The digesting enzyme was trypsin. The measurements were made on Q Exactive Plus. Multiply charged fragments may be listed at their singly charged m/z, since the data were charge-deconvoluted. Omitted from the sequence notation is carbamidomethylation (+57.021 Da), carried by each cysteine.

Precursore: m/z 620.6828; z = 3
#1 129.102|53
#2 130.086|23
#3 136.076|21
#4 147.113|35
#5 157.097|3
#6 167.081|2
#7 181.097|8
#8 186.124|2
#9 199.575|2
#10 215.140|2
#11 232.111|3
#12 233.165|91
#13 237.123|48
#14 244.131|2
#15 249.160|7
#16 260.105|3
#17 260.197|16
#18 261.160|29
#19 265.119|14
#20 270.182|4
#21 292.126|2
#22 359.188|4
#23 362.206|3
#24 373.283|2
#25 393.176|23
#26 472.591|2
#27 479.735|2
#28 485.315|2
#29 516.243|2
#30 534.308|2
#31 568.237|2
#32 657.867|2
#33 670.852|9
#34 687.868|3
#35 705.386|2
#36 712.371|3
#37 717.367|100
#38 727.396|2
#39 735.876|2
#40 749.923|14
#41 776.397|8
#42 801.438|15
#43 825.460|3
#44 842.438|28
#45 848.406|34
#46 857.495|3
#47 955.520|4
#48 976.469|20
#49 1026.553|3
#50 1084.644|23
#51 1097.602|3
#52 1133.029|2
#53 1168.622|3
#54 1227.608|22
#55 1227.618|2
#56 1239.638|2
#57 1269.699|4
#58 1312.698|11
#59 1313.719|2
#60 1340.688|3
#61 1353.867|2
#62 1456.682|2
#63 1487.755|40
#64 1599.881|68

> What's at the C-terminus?
K = lysine.

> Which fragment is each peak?
129.102 → y1-H2O
130.086 → y1-NH3
147.113 → y1
186.124 → GK internal
215.140 → LT internal
233.165 → a2
260.197 → y2
261.160 → b2
362.206 → b3
373.283 → y3
485.315 → y8^2+
534.308 → y9-NH3^2+
735.876 → b13-NH3^2+
749.923 → y13^2+
776.397 → b7
1084.644 → y9
1313.719 → y11
1487.755 → b13
1599.881 → y14

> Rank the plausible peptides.
* FLTGKNDDRLVNNIIK: 99%

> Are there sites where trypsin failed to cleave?
The sequence shows 2: after K5 and R9.

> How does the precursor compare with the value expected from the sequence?
Calc. m/z 620.6828, error 0.0 ppm.